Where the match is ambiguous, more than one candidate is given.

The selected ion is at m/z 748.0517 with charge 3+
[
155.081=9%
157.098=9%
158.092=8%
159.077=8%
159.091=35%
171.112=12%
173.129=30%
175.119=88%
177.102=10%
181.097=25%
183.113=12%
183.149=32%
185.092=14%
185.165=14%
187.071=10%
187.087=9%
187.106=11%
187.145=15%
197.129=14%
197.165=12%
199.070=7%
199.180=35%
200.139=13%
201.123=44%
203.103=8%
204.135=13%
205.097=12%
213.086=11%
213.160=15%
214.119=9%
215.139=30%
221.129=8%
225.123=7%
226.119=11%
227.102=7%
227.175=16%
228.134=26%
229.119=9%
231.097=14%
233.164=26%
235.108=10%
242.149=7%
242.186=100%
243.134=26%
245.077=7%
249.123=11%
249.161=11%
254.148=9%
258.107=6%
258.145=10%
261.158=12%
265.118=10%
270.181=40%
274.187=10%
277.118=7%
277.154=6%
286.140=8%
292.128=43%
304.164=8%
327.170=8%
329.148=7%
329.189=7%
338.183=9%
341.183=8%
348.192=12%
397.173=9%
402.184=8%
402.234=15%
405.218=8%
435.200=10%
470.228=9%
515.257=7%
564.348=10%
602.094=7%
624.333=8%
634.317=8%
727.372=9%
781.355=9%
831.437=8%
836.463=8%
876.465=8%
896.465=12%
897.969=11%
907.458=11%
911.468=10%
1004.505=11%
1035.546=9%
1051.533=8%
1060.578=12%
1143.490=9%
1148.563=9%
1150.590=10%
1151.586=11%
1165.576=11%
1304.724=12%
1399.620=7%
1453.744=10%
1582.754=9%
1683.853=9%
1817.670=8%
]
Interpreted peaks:
y1	175.119
y2	338.183
y4	564.348
y7	907.458
y8	1035.546
y9	1150.590
y12	1453.744
y12 2+	727.372
y13	1582.754
b1	157.098
b2	270.181
b15 2+	896.465
y1-NH3	158.092
a2	242.186
int(VEG)	286.140
int(GFV)	304.164
y9 M+1	1151.586
Possible identities: {"(+57.02)-VLYQVEGFVDKNNDLLYR": "80%", "none of these": "20%"}
Measured neutral mass: 2241.133 Da

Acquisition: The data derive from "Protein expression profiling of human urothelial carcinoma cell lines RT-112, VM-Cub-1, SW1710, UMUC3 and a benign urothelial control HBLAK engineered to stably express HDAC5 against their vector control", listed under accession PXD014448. The sample material stems from Homo sapiens. Recorded for this sample: strain: SW1710; material: cultured cells; genotype: HDAC5 overexpression (lentiviral); health: urothelial carcinoma; medium: DMEM GlutaMAX with 10% fetal calf serum. Peptides were generated by digestion with trypsin. Note that the data were acquired on Q Exactive with HCD fragmentation.